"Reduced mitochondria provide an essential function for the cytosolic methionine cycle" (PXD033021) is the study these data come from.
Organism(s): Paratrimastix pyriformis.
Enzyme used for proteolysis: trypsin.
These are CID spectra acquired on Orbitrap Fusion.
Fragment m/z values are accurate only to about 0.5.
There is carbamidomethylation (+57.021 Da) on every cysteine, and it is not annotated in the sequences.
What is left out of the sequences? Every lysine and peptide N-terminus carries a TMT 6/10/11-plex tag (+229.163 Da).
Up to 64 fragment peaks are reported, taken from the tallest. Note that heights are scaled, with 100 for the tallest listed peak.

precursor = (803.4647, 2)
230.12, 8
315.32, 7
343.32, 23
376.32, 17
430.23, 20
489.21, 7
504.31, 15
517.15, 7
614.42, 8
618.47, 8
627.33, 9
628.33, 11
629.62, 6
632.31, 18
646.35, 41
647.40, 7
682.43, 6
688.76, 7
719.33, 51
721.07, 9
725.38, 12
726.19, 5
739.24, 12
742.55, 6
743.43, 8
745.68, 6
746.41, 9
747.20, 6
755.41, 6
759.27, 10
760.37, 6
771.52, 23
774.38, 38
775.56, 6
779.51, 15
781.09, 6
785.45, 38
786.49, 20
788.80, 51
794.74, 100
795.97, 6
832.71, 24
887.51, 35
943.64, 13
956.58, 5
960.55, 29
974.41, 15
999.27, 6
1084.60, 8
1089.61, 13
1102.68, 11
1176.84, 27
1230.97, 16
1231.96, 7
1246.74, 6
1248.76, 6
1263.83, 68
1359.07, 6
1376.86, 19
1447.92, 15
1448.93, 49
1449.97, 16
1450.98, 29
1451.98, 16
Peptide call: LSSEQLSQQK
Confidence: almost certain
Modifications: only the fixed ones
Elemental formula: C63[13C]8H122N16[15N]2O23
Theoretical neutral mass: 1604.9139 Da
Intensity explained: 58%
Backbone bonds with an ion: 9 of 9
Protein match: Dynein heavy chain 6 (PAPYR_5075, A0ABQ8UIG7)
Protein positions: 1791-1800
Protein's organism: Paratrimastix pyriformis
Neutral mass: 1604.915 Da
Order not fixed by the main ion series: none
Peak annotations: 315.32 a1; 343.32 b1; 376.32 y1; 430.23 b2; 489.21 a3; 504.31 y2; 517.15 b3; 614.42 y3-H2O; 618.47 a4; 628.33 b4-H2O; 632.31 y3; 646.35 b4; 647.40 b4 isotope; 719.33 y4; 746.41 a5; 774.38 b5; 775.56 b5 isotope; 794.74 precursor-H2O++; 832.71 y5; 887.51 b6; 943.64 y6-NH3; 956.58 b7-H2O; 960.55 y6; 974.41 b7; 1084.60 b8-H2O; 1089.61 y7; 1102.68 b8; 1176.84 y8; 1246.74 y9-NH3; 1263.83 y9